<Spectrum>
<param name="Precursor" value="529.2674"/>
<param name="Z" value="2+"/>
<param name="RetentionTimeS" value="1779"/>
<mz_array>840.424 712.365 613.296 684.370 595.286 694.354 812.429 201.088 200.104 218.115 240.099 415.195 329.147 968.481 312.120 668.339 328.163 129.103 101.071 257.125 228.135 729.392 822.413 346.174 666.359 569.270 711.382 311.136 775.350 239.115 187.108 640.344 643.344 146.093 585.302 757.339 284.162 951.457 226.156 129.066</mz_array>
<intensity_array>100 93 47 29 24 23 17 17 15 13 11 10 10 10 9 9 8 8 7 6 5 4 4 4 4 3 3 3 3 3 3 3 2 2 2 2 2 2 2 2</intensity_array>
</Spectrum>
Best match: REEPTVQQA
Certainty: 0.99
Precursor error: +0.2 ppm | Bond coverage: 5 of 8 | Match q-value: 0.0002 | Precursor neutral mass: 1056.520 Da | Order not shown by the fragments: R1-E3, P4-T5
Peak assignments: 218.115 y2 +QA, 346.174 y3 +Q, 643.344 y6 +PTV, 415.195 b3 +REE, 613.296 b5 +PT, 712.365 b6 +V, 840.424 b7 +Q, 968.481 b8 +Q, 200.104 y2-18, 201.088 y2-17, 328.163 y3-18, 329.147 y3-17, 595.286 b5-18, 694.354 b6-18, 822.413 b7-18, 951.457 b8-17, 585.302 a5, 684.370 a6, 812.429 a7, 228.135 internal VQ, 257.125 internal QQ, 101.071 imm(Q)

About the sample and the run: The sample under study is from Homo sapiens. Conditions of this sample: strain: HCT116; material: colon cancer cells. Undigested sample; no protease applied. Instrument for these spectra: Orbitrap Fusion Lumos.